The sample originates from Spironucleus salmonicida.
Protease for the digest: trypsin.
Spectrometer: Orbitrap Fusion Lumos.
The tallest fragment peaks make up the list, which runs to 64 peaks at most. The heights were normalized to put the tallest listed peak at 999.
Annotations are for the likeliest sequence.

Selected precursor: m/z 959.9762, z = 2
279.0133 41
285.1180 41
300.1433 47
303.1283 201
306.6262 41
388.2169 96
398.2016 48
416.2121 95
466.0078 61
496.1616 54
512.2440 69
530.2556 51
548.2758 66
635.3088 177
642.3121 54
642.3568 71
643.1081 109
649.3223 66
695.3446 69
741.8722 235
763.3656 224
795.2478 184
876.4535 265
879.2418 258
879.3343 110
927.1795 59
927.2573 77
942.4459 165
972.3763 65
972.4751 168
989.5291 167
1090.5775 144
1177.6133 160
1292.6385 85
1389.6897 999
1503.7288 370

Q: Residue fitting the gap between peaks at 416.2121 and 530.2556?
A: They sit 114.0435 apart, and that matches asparagine (N) (residue mass 114.0429).

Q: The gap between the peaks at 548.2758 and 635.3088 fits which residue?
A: The gap equals 87.0330 and corresponds to serine (S), which has a residue mass of 87.0320.

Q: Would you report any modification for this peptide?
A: No, nothing to report.

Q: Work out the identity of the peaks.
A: 548.2758 = y5 | 635.3088 = y6 +S | 763.3656 = y7 +Q | 876.4535 = y8 +L | 989.5291 = y9 +L | 1090.5775 = y10 +T | 1177.6133 = y11 +S | 1292.6385 = y12 +D | 1389.6897 = y13 +P | 695.3446 = y13^2+ | 1503.7288 = y14 +N | 303.1283 = b4 | 416.2121 = b5 +I | 530.2556 = b6 +N | 285.1180 = b4-H2O | 398.2016 = b5-H2O | 512.2440 = b6-H2O | 388.2169 = a5

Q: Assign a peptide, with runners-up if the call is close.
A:
1) SSAGINPDSTLLQSSQGTR, 99%

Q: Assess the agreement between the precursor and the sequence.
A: Referenced to the computed m/z of 959.9769, the error is -0.7 ppm.

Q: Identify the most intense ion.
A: m/z 1389.6897 is y13: the last 13 residues (PDSTLLQSSQGTR), charge 1+.